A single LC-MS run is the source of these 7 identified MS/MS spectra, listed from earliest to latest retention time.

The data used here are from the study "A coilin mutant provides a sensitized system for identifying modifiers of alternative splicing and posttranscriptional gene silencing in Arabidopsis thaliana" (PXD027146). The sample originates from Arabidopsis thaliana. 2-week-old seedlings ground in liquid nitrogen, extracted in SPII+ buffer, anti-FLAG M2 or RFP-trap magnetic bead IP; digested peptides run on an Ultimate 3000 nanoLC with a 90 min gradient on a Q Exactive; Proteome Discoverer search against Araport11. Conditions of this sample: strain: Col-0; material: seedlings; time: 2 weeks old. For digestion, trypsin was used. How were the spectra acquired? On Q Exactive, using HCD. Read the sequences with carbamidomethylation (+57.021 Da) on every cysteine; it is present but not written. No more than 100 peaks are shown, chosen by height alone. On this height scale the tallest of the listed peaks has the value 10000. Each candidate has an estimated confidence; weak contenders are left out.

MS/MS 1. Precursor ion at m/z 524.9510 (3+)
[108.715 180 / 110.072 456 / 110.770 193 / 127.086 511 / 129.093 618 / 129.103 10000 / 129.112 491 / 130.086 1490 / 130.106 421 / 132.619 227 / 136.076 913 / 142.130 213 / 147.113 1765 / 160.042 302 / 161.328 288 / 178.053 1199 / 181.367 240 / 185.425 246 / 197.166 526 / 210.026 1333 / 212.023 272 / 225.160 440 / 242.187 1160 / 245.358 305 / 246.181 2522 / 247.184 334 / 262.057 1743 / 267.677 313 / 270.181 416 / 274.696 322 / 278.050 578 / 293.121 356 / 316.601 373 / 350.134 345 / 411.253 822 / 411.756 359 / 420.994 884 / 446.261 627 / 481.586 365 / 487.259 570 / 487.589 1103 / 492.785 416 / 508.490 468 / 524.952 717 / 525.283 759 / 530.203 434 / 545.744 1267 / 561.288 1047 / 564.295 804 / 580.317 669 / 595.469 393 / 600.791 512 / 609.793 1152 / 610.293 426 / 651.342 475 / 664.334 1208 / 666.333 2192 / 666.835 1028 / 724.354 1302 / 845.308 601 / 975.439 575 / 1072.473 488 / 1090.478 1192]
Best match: KLIADNCASKEPVK, probable
Error: -1.9 ppm | Bonds covered: 4 of 13 | Observed mass: 1571.831 Da
Identified fragments: 129.103 y1-H2O+, 130.086 y1-NH3+, 130.106 y1-H2O+ isotope, 147.113 y1+, 225.160 b2-NH3+, 242.187 b2+, 246.181 y2+, 247.184 y2+ isotope, 524.952 p+++, 525.283 p+++ isotope, 600.791 y11-H2O++, 609.793 y11++, 610.293 y11++ isotope, 664.334 b12++, 666.333 y12++, 666.835 y12++ isotope

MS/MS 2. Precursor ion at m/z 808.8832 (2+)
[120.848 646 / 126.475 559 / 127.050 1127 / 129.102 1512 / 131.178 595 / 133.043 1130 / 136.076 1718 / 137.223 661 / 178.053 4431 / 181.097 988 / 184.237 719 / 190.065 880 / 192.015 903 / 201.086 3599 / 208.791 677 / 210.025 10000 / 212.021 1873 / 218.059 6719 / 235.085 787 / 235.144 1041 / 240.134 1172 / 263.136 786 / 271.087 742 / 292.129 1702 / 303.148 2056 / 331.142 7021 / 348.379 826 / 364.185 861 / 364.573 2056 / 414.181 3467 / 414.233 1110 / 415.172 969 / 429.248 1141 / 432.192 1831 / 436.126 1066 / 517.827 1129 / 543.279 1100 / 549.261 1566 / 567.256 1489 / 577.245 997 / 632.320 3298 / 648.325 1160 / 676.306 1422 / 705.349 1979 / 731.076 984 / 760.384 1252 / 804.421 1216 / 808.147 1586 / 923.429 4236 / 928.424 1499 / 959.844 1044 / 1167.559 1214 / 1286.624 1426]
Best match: CGLTYVYQKEGVEA, probable
Error: -2.1 ppm | Bonds covered: 5 of 13 | Observed mass: 1615.752 Da
Identified fragments: 133.043 a1+, 136.076 immonium Y, 190.065 a2+, 201.086 y2-H2O+, 218.059 b2+, 235.144 internal YV-CO, 263.136 internal YV, 292.129 internal YQ, 303.148 a3+, 331.142 b3+, 364.185 internal TYV, 414.181 b4-H2O+, 414.233 internal KEGV, 432.192 b4+, 577.245 b5-H2O+, 632.320 y6+, 676.306 b6-H2O+, 760.384 y7+, 1167.559 y10-H2O+, 1286.624 y11+

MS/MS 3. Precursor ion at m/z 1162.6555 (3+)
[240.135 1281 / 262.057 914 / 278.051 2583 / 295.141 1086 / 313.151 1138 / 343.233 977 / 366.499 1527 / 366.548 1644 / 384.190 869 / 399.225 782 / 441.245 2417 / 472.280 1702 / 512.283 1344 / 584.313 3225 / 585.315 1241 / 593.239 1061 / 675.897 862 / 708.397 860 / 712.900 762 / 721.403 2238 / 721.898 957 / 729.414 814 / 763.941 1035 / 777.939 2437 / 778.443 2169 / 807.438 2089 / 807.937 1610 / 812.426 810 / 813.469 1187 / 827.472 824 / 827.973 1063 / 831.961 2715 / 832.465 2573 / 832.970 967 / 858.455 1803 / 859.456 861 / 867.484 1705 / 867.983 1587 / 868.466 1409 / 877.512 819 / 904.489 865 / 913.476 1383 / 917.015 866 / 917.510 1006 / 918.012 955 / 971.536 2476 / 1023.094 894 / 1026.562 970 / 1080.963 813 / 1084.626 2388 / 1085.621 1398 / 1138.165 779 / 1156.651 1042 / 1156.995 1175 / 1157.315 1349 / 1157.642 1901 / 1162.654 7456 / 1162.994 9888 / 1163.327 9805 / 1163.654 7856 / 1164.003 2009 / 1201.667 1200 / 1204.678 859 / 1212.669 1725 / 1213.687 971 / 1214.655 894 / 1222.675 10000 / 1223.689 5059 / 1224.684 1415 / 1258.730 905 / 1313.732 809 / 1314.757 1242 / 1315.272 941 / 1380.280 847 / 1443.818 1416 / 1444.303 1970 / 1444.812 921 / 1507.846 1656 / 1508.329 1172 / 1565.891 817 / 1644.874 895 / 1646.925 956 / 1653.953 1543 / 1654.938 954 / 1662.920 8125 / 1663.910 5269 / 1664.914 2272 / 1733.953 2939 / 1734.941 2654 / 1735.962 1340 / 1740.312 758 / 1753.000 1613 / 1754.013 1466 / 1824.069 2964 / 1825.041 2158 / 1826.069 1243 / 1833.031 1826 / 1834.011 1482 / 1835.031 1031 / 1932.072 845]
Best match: TKLEKEELLQTQLVVAPSQKPVITIDHQATK, confident
Error: -1.7 ppm | Bonds covered: 21 of 30 | Observed mass: 3484.945 Da
Identified fragments: 295.141 internal PSQ-H2O, 313.151 internal PSQ, 343.233 b3+, 384.190 internal APSQ, 441.245 internal PSQK, 472.280 b4+, 584.313 y5+, 585.315 y5+ isotope, 675.897 y12++, 721.403 b12++, 721.898 b12++ isotope, 729.414 b6+, 777.939 b13++, 778.443 b13++ isotope, 812.426 y7+, 827.472 b14++, 827.973 b14++ isotope, 831.961 y15++, 832.465 y15++ isotope, 832.970 y15++ 2nd isotope, 858.455 b7+, 859.456 b7+ isotope, 867.484 y16++, 867.983 y16++ isotope, 913.476 y8+, 917.015 y17++, 917.510 y17++ isotope, 918.012 y17++ 2nd isotope, 971.536 b8+, 1023.094 y19++, 1026.562 y9+, 1084.626 b9+, 1085.621 b9+ isotope, 1156.651 p-H2O+++, 1156.995 p-H2O+++ isotope, 1162.654 p+++, 1162.994 p+++ isotope, 1163.327 p+++ 2nd isotope, 1163.654 p+++ 3rd isotope, 1201.667 y22++, 1204.678 y11-H2O+, 1212.669 b10+, 1222.675 y11+, 1223.689 y11+ isotope, 1224.684 y11+ 2nd isotope, 1313.732 b11+, 1314.757 y24++, 1443.818 y26++, 1507.846 y27++, 1565.891 y14+, 1653.953 b14+, 1662.920 y15+, 1663.910 y15+ isotope, 1664.914 y15+ 2nd isotope, 1733.953 y16+, 1753.000 b15+, 1754.013 b15+ isotope, 1824.069 b16+, 1833.031 y17+, 1932.072 y18+

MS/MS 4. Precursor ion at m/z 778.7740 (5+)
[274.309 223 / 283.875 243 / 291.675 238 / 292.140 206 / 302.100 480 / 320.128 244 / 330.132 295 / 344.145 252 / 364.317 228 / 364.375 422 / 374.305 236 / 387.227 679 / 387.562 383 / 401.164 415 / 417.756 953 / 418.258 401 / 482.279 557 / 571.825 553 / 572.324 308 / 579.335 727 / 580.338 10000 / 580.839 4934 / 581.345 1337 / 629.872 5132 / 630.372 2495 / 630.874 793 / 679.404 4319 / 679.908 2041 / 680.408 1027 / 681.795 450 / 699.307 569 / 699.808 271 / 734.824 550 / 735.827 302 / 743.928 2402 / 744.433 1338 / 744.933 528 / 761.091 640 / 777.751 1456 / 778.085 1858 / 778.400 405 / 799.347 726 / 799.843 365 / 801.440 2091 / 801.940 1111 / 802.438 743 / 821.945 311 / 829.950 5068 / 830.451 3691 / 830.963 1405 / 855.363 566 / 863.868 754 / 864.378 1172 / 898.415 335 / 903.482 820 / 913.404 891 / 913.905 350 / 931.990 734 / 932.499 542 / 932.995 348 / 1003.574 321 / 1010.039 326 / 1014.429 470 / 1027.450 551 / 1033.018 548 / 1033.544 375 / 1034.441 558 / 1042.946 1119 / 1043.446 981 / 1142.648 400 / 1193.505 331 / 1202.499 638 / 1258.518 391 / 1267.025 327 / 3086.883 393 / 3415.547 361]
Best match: EKHCETLENQQAEEVSDGFGDEVVPVEVRPGHIR, confident
Error: -0.0 ppm | Bonds covered: 18 of 33 | Observed mass: 3888.834 Da
Identified fragments: 292.140 internal PGH, 302.100 internal GDE, 344.145 internal DEV, 387.227 y10+++, 387.562 y10+++ isotope, 401.164 internal GDEV, 417.756 y7++, 418.258 y7++ isotope, 482.279 y4+, 571.825 y10-NH3++, 572.324 y10-NH3++ isotope, 579.335 y5+, 580.338 y10++, 580.839 y10++ isotope, 581.345 y10++ 2nd isotope, 629.872 y11++, 630.372 y11++ isotope, 630.874 y11++ 2nd isotope, 679.404 y12++, 679.908 y12++ isotope, 680.408 y12++ 2nd isotope, 699.307 b11++, 699.808 b11++ isotope, 734.824 b12++, 743.928 y13++, 744.433 y13++ isotope, 744.933 y13++ 2nd isotope, 799.347 b13++, 799.843 b13++ isotope, 801.440 y14++, 801.940 y14++ isotope, 802.438 y14++ 2nd isotope, 829.950 y15++, 830.451 y15++ isotope, 855.363 b14-NH3++, 863.868 b14++, 864.378 b14++ isotope, 898.415 b7+, 903.482 y16++, 913.404 b15++, 913.905 b15++ isotope, 931.990 y17++, 932.499 y17++ isotope, 932.995 y17++ 2nd isotope, 1014.429 b17++, 1027.450 b8+, 1033.018 y19++, 1042.946 b18++, 1043.446 b18++ isotope, 1142.648 y10-NH3+, 1193.505 b21-H2O++, 1202.499 b21++, 1258.518 b22-NH3++, 1267.025 b22++

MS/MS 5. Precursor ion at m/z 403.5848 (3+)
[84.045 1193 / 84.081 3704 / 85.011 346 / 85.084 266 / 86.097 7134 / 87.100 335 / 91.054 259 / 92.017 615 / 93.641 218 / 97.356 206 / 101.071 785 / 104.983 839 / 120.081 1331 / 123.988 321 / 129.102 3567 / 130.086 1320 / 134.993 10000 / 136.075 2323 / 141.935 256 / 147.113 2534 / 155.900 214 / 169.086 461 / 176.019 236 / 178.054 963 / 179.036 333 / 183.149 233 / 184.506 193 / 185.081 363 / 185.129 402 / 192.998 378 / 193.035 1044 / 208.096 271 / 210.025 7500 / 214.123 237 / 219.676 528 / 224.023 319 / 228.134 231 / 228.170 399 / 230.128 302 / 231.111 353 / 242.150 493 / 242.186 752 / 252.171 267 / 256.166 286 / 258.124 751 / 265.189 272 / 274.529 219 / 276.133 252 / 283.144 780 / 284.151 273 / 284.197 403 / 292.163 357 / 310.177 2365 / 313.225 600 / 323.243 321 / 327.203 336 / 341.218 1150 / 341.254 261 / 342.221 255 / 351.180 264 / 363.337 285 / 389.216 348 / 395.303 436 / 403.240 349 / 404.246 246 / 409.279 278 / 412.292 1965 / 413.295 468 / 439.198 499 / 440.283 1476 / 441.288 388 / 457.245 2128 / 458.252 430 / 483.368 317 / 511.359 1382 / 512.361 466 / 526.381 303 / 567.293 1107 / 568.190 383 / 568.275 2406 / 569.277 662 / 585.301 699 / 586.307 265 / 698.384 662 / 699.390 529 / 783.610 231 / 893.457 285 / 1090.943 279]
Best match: VKLAVLQFYK, confident
Error: -0.3 ppm | Bonds covered: 8 of 9 | Observed mass: 1207.733 Da
Identified fragments: 84.045 immonium Q-NH3, 84.081 immonium K-NH3, 85.084 immonium K-NH3 isotope, 86.097 immonium L/I, 87.100 immonium L/I isotope, 101.071 immonium Q, 120.081 immonium F, 129.102 y1-H2O+, 130.086 y1-NH3+, 136.075 immonium Y, 147.113 y1+, 228.170 b2+, 284.197 internal LAV, 292.163 y2-H2O+, 310.177 y2+, 313.225 internal KLA, 323.243 b3-H2O+, 341.218 internal VLQ, 341.254 b3+, 342.221 internal VLQ isotope, 389.216 internal LQF, 412.292 b4+, 413.295 b4+ isotope, 439.198 internal QFY, 457.245 y3+, 458.252 y3+ isotope, 483.368 a5+, 511.359 b5+, 512.361 b5+ isotope, 567.293 y4-H2O+, 568.275 y4-NH3+, 569.277 y4-NH3+ isotope, 585.301 y4+, 586.307 y4+ isotope, 698.384 y5+, 699.390 y5+ isotope

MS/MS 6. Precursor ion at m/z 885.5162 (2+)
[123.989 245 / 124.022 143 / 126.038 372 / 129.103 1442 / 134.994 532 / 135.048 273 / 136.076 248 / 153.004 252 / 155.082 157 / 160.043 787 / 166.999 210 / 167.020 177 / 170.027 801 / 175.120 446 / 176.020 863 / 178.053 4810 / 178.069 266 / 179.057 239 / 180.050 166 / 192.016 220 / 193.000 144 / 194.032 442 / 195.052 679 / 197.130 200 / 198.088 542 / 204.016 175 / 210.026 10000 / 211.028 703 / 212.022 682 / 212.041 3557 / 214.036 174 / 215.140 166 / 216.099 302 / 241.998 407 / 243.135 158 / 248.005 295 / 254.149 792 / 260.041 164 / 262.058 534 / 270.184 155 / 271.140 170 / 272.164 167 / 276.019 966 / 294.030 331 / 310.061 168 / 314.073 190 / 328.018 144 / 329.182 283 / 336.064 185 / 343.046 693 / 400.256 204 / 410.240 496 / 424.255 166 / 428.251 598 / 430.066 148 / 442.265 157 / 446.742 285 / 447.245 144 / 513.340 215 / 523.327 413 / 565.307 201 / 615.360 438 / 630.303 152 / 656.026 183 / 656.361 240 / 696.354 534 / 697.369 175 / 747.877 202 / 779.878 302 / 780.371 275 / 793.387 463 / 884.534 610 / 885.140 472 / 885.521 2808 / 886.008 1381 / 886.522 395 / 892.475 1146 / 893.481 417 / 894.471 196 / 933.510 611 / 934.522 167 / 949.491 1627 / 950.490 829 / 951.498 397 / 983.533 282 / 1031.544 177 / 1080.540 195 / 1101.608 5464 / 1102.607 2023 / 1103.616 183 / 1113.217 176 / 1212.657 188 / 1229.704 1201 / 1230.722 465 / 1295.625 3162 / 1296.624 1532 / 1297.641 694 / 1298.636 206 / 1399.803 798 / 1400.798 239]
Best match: GTIVGIKPAPVIASFSGR, probable
Error: -1.2 ppm | Bonds covered: 7 of 17 | Observed mass: 1769.018 Da
Identified fragments: 175.120 y1+, 254.149 b3-H2O+, 272.164 b3+, 400.256 a5+, 410.240 b5-H2O+, 428.251 b5+, 523.327 b6-H2O+, 615.360 y12++, 885.521 p++, 933.510 y9+, 1101.608 y11+, 1102.607 y11+ isotope, 1103.616 y11+ 2nd isotope, 1212.657 y12-NH3+, 1229.704 y12+, 1399.803 y14+, 1400.798 y14+ isotope

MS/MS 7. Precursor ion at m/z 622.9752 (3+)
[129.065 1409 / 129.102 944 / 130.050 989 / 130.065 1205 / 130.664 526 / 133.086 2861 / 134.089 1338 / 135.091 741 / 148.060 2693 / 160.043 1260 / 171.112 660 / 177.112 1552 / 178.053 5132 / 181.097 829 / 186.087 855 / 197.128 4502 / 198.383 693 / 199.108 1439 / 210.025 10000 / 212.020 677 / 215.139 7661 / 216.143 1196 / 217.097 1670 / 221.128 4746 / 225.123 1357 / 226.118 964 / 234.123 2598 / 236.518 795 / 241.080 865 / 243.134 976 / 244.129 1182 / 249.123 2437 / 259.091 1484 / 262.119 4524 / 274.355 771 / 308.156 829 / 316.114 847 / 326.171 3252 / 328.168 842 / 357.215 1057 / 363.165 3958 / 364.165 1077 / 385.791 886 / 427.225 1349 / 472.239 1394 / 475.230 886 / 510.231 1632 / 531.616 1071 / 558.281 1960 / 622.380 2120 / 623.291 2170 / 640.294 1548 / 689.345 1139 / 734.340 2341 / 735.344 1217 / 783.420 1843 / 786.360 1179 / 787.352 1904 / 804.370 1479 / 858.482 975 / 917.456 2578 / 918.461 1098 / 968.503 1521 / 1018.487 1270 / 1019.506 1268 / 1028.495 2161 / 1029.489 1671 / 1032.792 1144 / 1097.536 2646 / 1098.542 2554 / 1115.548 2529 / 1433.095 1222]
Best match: EITFNFPTIDKLDGQE, probable
Error: -0.5 ppm | Bonds covered: 6 of 15 | Observed mass: 1865.904 Da
Identified fragments: 130.050 y1-H2O+, 148.060 y1+, 215.139 a2+, 216.143 a2+ isotope, 225.123 b2-H2O+, 243.134 b2+, 259.091 y2-NH3+, 316.114 y3-NH3+, 326.171 b3-H2O+, 357.215 internal IDK, 363.165 internal TFN, 364.165 internal TFN isotope, 472.239 internal DKLD, 510.231 internal TFNF, 558.281 y10++, 689.345 y6+, 786.360 y7-H2O+, 787.352 y7-NH3+, 804.370 y7+, 917.456 y8+, 918.461 y8+ isotope, 1097.536 y10-H2O+, 1098.542 y10-H2O+ isotope, 1115.548 y10+